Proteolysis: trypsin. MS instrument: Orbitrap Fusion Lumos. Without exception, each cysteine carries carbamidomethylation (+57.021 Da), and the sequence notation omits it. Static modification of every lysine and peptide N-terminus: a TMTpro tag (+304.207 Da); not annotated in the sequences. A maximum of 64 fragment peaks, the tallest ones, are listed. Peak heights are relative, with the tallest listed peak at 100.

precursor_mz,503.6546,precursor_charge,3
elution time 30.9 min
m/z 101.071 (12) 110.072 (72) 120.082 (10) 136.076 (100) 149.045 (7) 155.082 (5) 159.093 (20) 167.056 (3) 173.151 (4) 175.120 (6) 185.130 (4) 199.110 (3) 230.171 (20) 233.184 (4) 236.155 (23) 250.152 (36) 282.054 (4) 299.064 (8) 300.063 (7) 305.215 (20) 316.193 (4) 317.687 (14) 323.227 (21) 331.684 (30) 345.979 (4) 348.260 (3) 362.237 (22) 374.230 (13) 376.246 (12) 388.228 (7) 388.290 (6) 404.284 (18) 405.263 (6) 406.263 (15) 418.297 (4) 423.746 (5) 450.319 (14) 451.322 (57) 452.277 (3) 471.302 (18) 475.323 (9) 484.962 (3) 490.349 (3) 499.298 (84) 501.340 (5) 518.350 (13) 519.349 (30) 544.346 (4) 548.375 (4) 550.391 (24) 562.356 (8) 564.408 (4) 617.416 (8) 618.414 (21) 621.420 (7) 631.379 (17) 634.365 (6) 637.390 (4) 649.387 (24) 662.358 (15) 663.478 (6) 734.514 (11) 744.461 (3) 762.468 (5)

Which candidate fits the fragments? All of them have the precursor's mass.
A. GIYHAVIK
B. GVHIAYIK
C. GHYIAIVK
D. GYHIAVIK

GHYIAIVK, choice C. The counts of b and y ions that match are 8 for A, 3 for B, 11 for C and 9 for D.

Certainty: confident, 99%
Marked peaks: 451.322: y1, 550.391: y2, 663.478: y3, 734.514: y4, 362.237: b1, 499.298: b2, 250.152: b2^2, 662.358: b3, 331.684: b3^2, 388.228: b4^2, 423.746: b5^2, 471.302: a2, 634.365: a3, 185.130: internal-IA, 110.072: imm(H), 136.076: imm(Y), 305.215: intact tag